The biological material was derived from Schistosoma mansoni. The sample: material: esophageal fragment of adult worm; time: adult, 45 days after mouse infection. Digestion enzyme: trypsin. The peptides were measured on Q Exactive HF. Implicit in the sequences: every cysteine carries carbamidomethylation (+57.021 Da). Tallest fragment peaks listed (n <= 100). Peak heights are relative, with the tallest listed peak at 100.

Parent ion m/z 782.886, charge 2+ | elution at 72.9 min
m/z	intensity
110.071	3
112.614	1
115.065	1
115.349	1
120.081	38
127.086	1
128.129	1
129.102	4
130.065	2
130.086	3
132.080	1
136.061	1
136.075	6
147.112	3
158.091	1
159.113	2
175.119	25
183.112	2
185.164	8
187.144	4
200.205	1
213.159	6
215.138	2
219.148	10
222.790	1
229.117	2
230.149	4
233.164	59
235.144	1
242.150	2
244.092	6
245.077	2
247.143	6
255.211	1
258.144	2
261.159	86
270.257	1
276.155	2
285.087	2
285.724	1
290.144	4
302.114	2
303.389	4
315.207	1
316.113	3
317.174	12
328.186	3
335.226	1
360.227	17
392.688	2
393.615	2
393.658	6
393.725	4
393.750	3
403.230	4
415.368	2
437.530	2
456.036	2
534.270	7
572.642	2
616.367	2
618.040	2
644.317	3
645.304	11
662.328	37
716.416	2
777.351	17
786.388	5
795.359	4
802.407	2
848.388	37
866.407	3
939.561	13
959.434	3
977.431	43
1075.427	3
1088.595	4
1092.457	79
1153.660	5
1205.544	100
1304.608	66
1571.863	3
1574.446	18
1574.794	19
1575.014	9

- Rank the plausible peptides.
  IFVLDEADQMLDR (prob. 0.99)

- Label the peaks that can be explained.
  175.119 is y1 | 290.144 is y2 | 403.230 is y3 | 534.270 is y4 | 662.328 is y5 | 777.351 is y6 | 848.388 is y7 | 977.431 is y8 | 1092.457 is y9 | 1205.544 is y10 | 1304.608 is y11 | 261.159 is b2 | 360.227 is b3 | 158.091 is y1-NH3 | 644.317 is y5-H2O | 645.304 is y5-NH3 | 1075.427 is y9-NH3 | 233.164 is a2 | 185.164 is int VL-CO | 213.159 is int VL | 219.148 is int FV-CO | 229.117 is int LD | 244.092 is int DQ | 245.077 is int DE | 247.143 is int FV | 316.113 is int DEA | 328.186 is int VLD | 120.081 is imm. F